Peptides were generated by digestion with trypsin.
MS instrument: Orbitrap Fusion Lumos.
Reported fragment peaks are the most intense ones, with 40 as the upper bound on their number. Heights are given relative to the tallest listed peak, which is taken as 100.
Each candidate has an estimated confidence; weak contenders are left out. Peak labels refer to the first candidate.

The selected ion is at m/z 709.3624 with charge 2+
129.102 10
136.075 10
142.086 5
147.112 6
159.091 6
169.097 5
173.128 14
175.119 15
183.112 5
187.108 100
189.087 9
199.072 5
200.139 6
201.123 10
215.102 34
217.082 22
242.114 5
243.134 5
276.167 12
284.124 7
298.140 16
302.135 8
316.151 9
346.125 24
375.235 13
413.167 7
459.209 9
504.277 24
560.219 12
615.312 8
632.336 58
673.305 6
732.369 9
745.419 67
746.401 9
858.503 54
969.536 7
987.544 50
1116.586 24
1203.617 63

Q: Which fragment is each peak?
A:
int VT-CO 173.128
y1 175.119
int VT-H2O 183.112
a2 187.108
int SE-CO 189.087
int SE-H2O 199.072
int VT 201.123
b2 215.102
int SE 217.082
int EL 243.134
y2 276.167
b3-H2O 284.124
int VSE-H2O 298.140
b3 302.135
int VSE 316.151
int SEE 346.125
y3 375.235
b4-H2O 413.167
int SEEL 459.209
y4 504.277
b5 560.219
y5-NH3 615.312
y5 632.336
b6 673.305
y6 745.419
y7 858.503
y8-H2O 969.536
y8 987.544
y9 1116.586
y10 1203.617

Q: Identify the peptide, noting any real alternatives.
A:
* DVSEELIQEVTR, secure, 99%

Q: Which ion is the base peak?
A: The ion a2 accounts for m/z 187.108: the first 2 residues (DV), charge 1+, minus CO.

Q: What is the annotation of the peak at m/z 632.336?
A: mz=632.336; ion=y5; description=the last 5 residues (QEVTR), charge 1+

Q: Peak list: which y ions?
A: y1, y2, y3, y4, y5, y6, y7, y8, y9 and y10.

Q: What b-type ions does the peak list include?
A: b2, b3, b5 and b6.